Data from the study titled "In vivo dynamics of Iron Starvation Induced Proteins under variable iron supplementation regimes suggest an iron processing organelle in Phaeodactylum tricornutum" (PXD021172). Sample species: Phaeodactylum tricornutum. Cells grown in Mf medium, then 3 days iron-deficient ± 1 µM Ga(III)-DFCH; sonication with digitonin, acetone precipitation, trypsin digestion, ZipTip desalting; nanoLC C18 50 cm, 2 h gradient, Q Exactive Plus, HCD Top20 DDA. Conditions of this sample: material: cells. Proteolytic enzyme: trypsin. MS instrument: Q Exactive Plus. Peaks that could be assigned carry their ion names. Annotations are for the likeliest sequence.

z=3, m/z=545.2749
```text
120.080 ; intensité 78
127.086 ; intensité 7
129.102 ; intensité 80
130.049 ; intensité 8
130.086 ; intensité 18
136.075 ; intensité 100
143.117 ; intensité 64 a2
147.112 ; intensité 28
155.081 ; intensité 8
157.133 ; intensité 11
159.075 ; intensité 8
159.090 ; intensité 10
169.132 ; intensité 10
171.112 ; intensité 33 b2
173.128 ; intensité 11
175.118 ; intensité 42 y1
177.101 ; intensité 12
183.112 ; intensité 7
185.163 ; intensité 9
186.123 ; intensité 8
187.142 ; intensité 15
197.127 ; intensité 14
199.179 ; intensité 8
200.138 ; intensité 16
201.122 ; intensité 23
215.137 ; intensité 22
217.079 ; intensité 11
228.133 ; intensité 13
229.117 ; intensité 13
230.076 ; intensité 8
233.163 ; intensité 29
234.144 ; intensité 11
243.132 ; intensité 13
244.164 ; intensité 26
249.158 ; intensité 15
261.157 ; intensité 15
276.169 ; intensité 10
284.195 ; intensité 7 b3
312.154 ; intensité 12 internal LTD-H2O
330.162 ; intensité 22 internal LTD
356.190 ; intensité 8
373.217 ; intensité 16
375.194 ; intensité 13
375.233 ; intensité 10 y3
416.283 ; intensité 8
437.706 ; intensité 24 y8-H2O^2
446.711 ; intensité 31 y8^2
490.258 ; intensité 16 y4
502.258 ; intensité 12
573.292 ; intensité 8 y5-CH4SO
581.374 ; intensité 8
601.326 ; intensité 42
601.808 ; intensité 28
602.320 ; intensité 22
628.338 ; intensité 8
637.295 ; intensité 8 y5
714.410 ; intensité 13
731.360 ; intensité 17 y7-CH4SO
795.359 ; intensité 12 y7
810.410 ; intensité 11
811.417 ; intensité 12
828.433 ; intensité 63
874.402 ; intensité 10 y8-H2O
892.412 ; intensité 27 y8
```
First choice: AVLTDLEPGTM[Oxidation]DSIR
Estimated probability: 0.99
Elemental formula: C68H116N18O26S | Theoretical neutral mass: 1632.8029 Da | Intensity explained: 27% | Cleavages seen: 8 of 14 | Precursor neutral mass: 1632.803 Da | Residues the ladder does not order: A1-V2, T4-E7, G9-T10, S13-I14